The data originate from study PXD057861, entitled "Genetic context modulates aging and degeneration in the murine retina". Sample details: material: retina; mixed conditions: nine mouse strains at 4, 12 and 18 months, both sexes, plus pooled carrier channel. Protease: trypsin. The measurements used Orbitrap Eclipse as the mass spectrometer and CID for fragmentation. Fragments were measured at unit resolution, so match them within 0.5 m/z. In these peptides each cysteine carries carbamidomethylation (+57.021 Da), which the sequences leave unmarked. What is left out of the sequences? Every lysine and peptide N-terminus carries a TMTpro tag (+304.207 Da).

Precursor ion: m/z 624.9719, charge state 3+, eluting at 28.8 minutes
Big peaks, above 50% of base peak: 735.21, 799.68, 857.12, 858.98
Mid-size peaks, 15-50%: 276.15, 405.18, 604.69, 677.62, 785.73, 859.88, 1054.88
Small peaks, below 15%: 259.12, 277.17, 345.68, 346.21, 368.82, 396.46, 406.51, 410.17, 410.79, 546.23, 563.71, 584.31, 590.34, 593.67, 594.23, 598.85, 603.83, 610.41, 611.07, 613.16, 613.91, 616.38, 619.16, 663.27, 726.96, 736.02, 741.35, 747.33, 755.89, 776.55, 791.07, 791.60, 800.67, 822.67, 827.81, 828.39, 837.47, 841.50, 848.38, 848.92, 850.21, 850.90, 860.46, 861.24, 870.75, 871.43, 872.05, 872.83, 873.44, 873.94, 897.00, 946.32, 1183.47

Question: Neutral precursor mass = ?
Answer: (m/z − 1.00728) × 3 = 1871.894 Da.

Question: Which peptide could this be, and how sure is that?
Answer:
* NRDEGSYQVDETR, 99%

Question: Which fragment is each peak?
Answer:
  259.12 y2-NH3
  276.15 y2
  405.18 y3
  563.71 b7++
  677.62 b9++
  735.21 b10++
  747.33 y6
  799.68 b11++
  1183.47 y10

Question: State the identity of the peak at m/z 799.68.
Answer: m/z 799.68 = b11++; the first 11 residues (NRDEGSYQVDE), charge 2+.